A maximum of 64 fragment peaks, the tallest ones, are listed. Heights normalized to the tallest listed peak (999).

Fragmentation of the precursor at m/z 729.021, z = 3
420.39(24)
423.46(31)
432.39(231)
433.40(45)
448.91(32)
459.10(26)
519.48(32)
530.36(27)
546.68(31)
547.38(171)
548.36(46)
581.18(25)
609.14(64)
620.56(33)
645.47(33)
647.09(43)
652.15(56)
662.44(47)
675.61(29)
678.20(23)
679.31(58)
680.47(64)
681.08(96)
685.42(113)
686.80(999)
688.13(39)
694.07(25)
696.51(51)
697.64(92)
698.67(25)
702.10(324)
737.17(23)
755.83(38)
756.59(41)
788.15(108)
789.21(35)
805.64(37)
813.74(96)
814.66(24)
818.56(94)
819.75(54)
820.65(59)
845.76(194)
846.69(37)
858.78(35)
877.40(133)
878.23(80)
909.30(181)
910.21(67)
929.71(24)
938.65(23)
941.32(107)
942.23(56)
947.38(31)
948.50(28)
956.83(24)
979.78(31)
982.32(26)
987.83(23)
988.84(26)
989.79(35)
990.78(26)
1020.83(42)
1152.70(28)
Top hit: (+304.21)-TGRPEVM(+15.99)M(+15.99)EGVDDSLGR
Probability: 90%
Could also be: n/a
Calculated monoisotopic mass: 2184.0458 Da | Intensity explained: 22% | Bond coverage: 5 of 16 | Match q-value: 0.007 | Precursor neutral mass: 2184.041 Da
Peak labels: 432.39 (y4), 547.38 (y5), 662.44 (y6), 818.56 (y8), 845.76 (b5), 877.40 (b13^2), 530.36 (y5-NH3), 433.40 (y4+i), 548.36 (y5+i), 819.75 (y8+i), 846.69 (b5+i)

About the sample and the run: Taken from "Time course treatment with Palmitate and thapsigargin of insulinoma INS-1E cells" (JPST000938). The sample under study is from Rattus rattus. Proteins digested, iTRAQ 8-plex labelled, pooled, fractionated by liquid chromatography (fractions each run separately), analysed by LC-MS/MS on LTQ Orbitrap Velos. For digestion, trypsin was used. These are CID spectra acquired on LTQ Orbitrap Velos. Fragments were measured at unit resolution, so match them within 0.5 m/z.